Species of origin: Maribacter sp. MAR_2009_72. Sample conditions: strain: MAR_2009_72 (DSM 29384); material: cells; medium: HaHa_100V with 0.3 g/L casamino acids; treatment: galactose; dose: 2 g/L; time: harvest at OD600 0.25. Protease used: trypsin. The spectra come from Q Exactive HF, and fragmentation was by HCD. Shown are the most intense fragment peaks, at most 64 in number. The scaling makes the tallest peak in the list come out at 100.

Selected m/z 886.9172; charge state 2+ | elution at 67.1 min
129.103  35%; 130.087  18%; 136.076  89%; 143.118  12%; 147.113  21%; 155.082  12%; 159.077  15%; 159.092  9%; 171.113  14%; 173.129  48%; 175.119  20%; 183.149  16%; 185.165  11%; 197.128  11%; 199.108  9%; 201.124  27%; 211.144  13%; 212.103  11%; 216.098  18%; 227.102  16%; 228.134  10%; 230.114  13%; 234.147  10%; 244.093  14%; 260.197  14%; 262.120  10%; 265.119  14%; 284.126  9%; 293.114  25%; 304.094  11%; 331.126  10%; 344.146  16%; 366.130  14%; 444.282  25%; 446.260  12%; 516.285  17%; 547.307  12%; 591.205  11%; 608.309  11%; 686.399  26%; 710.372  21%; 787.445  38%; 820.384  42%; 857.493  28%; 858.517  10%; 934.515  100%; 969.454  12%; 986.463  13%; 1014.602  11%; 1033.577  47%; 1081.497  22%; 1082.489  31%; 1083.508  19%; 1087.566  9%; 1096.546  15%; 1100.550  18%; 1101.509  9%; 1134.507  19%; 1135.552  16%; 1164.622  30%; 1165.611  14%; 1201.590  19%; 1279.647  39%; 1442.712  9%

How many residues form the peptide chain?
Length: 16 residues.

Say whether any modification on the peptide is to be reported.
No, there is none to report.

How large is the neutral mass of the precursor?
1771.820 Da, calculated as (m/z − 1.00728) × 2.

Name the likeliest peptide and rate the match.
AGDSYDMVFTGININR
ID confidence: 99%

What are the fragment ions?
immonium Y = 136.076; y1 = 175.119; a3 = 216.098; b3 = 244.093; b4 = 331.126; int(DSY) = 366.130; y4 = 516.285; b6-H2O = 591.205; y6 = 686.399; y7 = 787.445; y8 = 934.515; y9 = 1033.577; y10 = 1164.622; y11 = 1279.647; y12 = 1442.712
Further peaks fit a co-eluting peptide: VASQINDNYEITGAVFNPDFEANK (3+), giving y1 = 147.113; b2 = 171.113; y5 = 608.309; y7 = 820.384; y9 = 1081.497; b10 = 1134.507